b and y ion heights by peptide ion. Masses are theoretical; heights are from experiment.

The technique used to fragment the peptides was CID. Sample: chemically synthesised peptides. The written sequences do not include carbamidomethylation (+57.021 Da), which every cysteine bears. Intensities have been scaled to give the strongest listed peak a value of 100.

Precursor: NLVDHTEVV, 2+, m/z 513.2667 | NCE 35
mz 217.155 intens 18 [y2]
mz 228.134 intens 21 [b2]
mz 327.203 intens 16 [b3]
mz 399.703 intens 1 [y7 2+]
mz 405.193 intens 13 [b7 2+]
mz 442.230 intens 2 [b4]
mz 447.245 intens 9 [y4]
mz 454.727 intens 100 [b8 2+]
mz 456.245 intens 3 [y8 2+]
mz 579.289 intens 2 [b5]
mz 584.304 intens 2 [y5]
mz 680.336 intens 2 [b6]
mz 699.331 intens 24 [y6]
mz 798.399 intens 66 [y7]
mz 809.379 intens 54 [b7]
mz 908.447 intens 81 [b8]

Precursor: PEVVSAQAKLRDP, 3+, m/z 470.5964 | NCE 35
mz 227.103 intens 31 [b2]
mz 231.098 intens 1 [y2]
mz 314.692 intens 2 [y5 2+]
mz 326.171 intens 13 [b3]
mz 350.211 intens 2 [y6 2+]
mz 387.199 intens 4 [y3]
mz 414.240 intens 3 [y7 2+]
mz 425.239 intens 5 [b4]
mz 449.759 intens 7 [y8 2+]
mz 455.753 intens 2 [b9 2+]
mz 493.275 intens 26 [y9 2+]
mz 500.283 intens 14 [y4]
mz 512.271 intens 1 [b5]
mz 542.809 intens 63 [y10 2+]
mz 583.309 intens 5 [b6]
mz 590.346 intens 4 [b11 2+]
mz 592.343 intens 100 [y11 2+]
mz 628.378 intens 6 [y5]
mz 647.859 intens 11 [b12 2+]
mz 656.865 intens 45 [y12 2+]
mz 699.415 intens 6 [y6]
mz 711.367 intens 2 [b7]
mz 782.404 intens 1 [b8]
mz 827.473 intens 2 [y7]
mz 985.543 intens 2 [y9]

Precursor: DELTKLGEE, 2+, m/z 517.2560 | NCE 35
mz 148.060 intens 4 [y1]
mz 245.077 intens 53 [b2]
mz 277.103 intens 8 [y2]
mz 334.124 intens 6 [y3]
mz 358.161 intens 19 [b3]
mz 379.208 intens 3 [b7 2+]
mz 395.221 intens 7 [y7 2+]
mz 443.729 intens 11 [b8 2+]
mz 447.209 intens 26 [y4]
mz 459.209 intens 32 [b4]
mz 575.304 intens 41 [y5]
mz 587.304 intens 11 [b5]
mz 676.351 intens 100 [y6]
mz 700.388 intens 11 [b6]
mz 757.409 intens 15 [b7]
mz 789.435 intens 89 [y7]
mz 886.452 intens 28 [b8]

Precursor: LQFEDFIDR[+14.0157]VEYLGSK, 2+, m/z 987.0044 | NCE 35
mz 291.166 intens 9 [y3]
mz 389.218 intens 4 [b3]
mz 404.250 intens 15 [y4]
mz 483.274 intens 2 [y8 2+]
mz 518.261 intens 6 [b4]
mz 567.314 intens 35 [y5]
mz 589.796 intens 2 [b9 2+]
mz 597.330 intens 3 [y10 2+]
mz 633.288 intens 11 [b5]
mz 639.330 intens 2 [b10 2+]
mz 670.864 intens 26 [y11 2+]
mz 696.356 intens 17 [y6]
mz 703.851 intens 6 [b11 2+]
mz 728.378 intens 16 [y12 2+]
mz 780.356 intens 6 [b6]
mz 785.383 intens 9 [b12 2+]
mz 792.899 intens 10 [y13 2+]
mz 795.425 intens 9 [y7]
mz 841.925 intens 2 [b13 2+]
mz 866.433 intens 42 [y14 2+]
mz 893.440 intens 8 [b7]
mz 913.952 intens 6 [b15 2+]
mz 930.462 intens 9 [y15 2+]
mz 965.541 intens 100 [y8]
mz 1008.467 intens 17 [b8]
mz 1080.568 intens 17 [y9]
mz 1178.584 intens 12 [b9]
mz 1193.652 intens 8 [y10]
mz 1277.652 intens 22 [b10]
mz 1340.721 intens 54 [y11]
mz 1406.695 intens 86 [b11]
mz 1455.748 intens 18 [y12]
mz 1569.758 intens 41 [b12]
mz 1584.790 intens 9 [y13]
mz 1682.842 intens 65 [b13]
mz 1731.859 intens 15 [y14]
mz 1739.864 intens 22 [b14]
mz 1826.896 intens 11 [b15]

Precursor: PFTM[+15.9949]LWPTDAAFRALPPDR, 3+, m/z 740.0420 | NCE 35
mz 245.128 intens 3 [b2]
mz 346.176 intens 4 [b3]
mz 484.251 intens 6 [y4]
mz 486.275 intens 2 [y8 2+]
mz 493.212 intens 6 [b4]
mz 521.793 intens 1 [y9 2+]
mz 557.312 intens 17 [y10 2+]
mz 597.336 intens 2 [y5]
mz 606.296 intens 11 [b5]
mz 614.825 intens 2 [y11 2+]
mz 665.349 intens 6 [y12 2+]
mz 668.373 intens 3 [y6]
mz 713.875 intens 100 [y13 2+]
mz 775.877 intens 3 [b13 2+]
mz 792.375 intens 13 [b6]
mz 806.915 intens 72 [y14 2+]
mz 811.395 intens 2 [b14 2+]
mz 824.474 intens 2 [y7]
mz 863.457 intens 19 [y15 2+]
mz 867.937 intens 5 [b15 2+]
mz 889.428 intens 2 [b7]
mz 916.464 intens 2 [b16 2+]
mz 936.975 intens 16 [y16 2+]
mz 971.542 intens 3 [y8]
mz 987.499 intens 41 [y17 2+]
mz 990.475 intens 2 [b8]
mz 1022.503 intens 4 [b18 2+]
mz 1061.033 intens 6 [y18 2+]
mz 1105.502 intens 4 [b9]
mz 1113.616 intens 2 [y10]

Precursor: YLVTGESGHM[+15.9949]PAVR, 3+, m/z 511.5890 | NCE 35
mz 277.155 intens 14 [b2]
mz 376.223 intens 3 [b3]
mz 435.716 intens 2 [y8 2+]
mz 477.271 intens 2 [b4]
mz 500.237 intens 1 [y9 2+]
mz 528.748 intens 10 [y10 2+]
mz 579.272 intens 33 [y11 2+]
mz 628.806 intens 100 [y12 2+]
mz 685.348 intens 4 [y13 2+]

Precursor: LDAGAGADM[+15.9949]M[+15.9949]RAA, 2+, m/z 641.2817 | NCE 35
mz 229.118 intens 5 [b2]
mz 300.155 intens 6 [b3]
mz 317.193 intens 5 [y3]
mz 357.177 intens 4 [b4]
mz 427.678 intens 3 [y8 2+]
mz 428.214 intens 20 [b5]
mz 463.197 intens 6 [y9 2+]
mz 464.229 intens 10 [y4]
mz 485.235 intens 5 [b6]
mz 491.708 intens 21 [y10 2+]
mz 527.226 intens 59 [y11 2+]
mz 556.273 intens 14 [b7]
mz 561.239 intens 26 [b11 2+]
mz 584.740 intens 7 [y12 2+]
mz 596.758 intens 30 [b12 2+]
mz 611.264 intens 22 [y5]
mz 671.299 intens 10 [b8]
mz 726.291 intens 44 [y6]
mz 797.328 intens 24 [y7]
mz 818.335 intens 3 [b9]
mz 854.349 intens 100 [y8]
mz 925.387 intens 17 [y9]
mz 965.370 intens 3 [b10]
mz 982.408 intens 20 [y10]
mz 1053.445 intens 7 [y11]
mz 1168.472 intens 1 [y12]

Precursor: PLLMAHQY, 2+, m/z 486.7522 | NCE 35
mz 182.081 intens 10 [y1]
mz 211.144 intens 43 [b2]
mz 310.140 intens 8 [y2]
mz 324.228 intens 21 [b3]
mz 325.142 intens 4 [y5 2+]
mz 332.186 intens 2 [b6 2+]
mz 381.684 intens 7 [y6 2+]
mz 396.215 intens 39 [b7 2+]
mz 438.226 intens 1 [y7 2+]
mz 447.199 intens 11 [y3]
mz 455.269 intens 8 [b4]
mz 518.236 intens 18 [y4]
mz 526.306 intens 4 [b5]
mz 649.276 intens 37 [y5]
mz 663.365 intens 23 [b6]
mz 762.360 intens 100 [y6]
mz 791.423 intens 11 [b7]
mz 875.444 intens 12 [y7]

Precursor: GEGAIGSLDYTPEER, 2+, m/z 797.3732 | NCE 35
mz 244.093 intens 2 [b3]
mz 304.162 intens 6 [y2]
mz 315.130 intens 8 [b4]
mz 428.214 intens 11 [b5]
mz 485.235 intens 3 [b6]
mz 530.257 intens 84 [y4]
mz 555.259 intens 3 [y9 2+]
mz 572.267 intens 3 [b7]
mz 631.305 intens 54 [y5]
mz 640.312 intens 21 [y11 2+]
mz 675.830 intens 3 [y12 2+]
mz 685.352 intens 10 [b8]
mz 704.341 intens 8 [y13 2+]
mz 768.862 intens 3 [y14 2+]
mz 909.395 intens 60 [y7]
mz 963.442 intens 19 [b10]
mz 1022.479 intens 28 [y8]
mz 1064.490 intens 30 [b11]
mz 1109.511 intens 25 [y9]
mz 1166.532 intens 100 [y10]
mz 1279.616 intens 15 [y11]
mz 1290.585 intens 2 [b13]
mz 1419.627 intens 3 [b14]

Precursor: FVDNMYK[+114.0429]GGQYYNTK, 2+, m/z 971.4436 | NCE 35
mz 362.171 intens 12 [b3]
mz 476.214 intens 3 [b4]
mz 506.731 intens 3 [b7 2+]
mz 525.267 intens 16 [y4]
mz 586.788 intens 2 [y9 2+]
mz 607.254 intens 13 [b5]
mz 668.320 intens 3 [y10 2+]
mz 688.330 intens 22 [y5]
mz 733.840 intens 4 [y11 2+]
mz 770.318 intens 8 [b6]
mz 790.862 intens 13 [y12 2+]
mz 816.389 intens 7 [y6]
mz 848.375 intens 33 [y13 2+]
mz 873.410 intens 19 [y7]
mz 897.909 intens 3 [y14 2+]
mz 898.391 intens 7 [b14 2+]
mz 930.432 intens 100 [y8]
mz 1012.456 intens 30 [b7]
mz 1069.477 intens 8 [b8]
mz 1126.499 intens 3 [b9]
mz 1172.569 intens 40 [y9]
mz 1254.557 intens 10 [b10]
mz 1335.633 intens 32 [y10]
mz 1417.620 intens 9 [b11]
mz 1466.673 intens 7 [y11]
mz 1580.684 intens 10 [b12]
mz 1694.727 intens 4 [b13]
mz 1695.743 intens 5 [y13]
mz 1795.774 intens 2 [b14]